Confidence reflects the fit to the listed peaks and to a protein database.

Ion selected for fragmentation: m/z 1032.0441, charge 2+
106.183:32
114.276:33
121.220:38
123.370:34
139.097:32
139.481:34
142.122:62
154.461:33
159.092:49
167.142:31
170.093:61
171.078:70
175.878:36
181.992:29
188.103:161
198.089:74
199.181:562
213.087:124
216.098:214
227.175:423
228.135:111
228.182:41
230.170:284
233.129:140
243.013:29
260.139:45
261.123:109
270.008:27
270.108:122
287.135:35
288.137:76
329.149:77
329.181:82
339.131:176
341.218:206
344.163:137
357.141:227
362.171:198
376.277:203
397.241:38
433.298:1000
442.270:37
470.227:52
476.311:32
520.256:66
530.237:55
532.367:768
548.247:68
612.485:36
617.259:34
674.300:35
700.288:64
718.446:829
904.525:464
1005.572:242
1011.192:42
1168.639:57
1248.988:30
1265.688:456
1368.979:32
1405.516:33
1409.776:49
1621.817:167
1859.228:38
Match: LLNTPDGSPYTWWVGK[TMT6plex] [99%]
Elemental formula: C95[13C]4H144N21[15N]O26; Backbone bonds with an ion: 11 of 15; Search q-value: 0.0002; Protein match: Contactin-associated protein-like 2 (Cntnap2, Q9CPW0); Protein positions: 695-710; Observed mass: 2062.074 Da; Order taken from the database: P5-S8
Interpreted peaks:
159.092 imm. W
188.103 NT-28 internal
198.089 NT-18 internal
199.181 a2
213.087 PD internal
216.098 NT internal
227.175 b2
228.135 LN internal
230.170 whole tag
233.129 PY-28 internal
260.139 TW-28 internal
261.123 PY internal
270.108 PDG internal
288.137 TW internal
329.181 LNT internal
341.218 b3
344.163 PYT-18 internal
357.141 PDGS internal
362.171 PYT internal
376.277 y1
433.298 y2
442.270 b4
532.367 y3
548.247 PYTW internal
617.259 PDGSPY internal
718.446 y4
904.525 y5
1005.572 y6
1168.639 y7
1265.688 y8
1621.817 y12

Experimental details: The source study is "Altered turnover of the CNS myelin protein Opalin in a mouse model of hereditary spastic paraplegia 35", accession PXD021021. The sample was obtained from Mus musculus. Sample conditions: material: brain myelin; mixed conditions: wild type and FA2H knockout at 6, 13 and 17 months. The enzyme used for digestion was trypsin. Instrument for these spectra: LTQ Orbitrap Velos. The software merged each recognised isotope cluster into one peak at charge 1.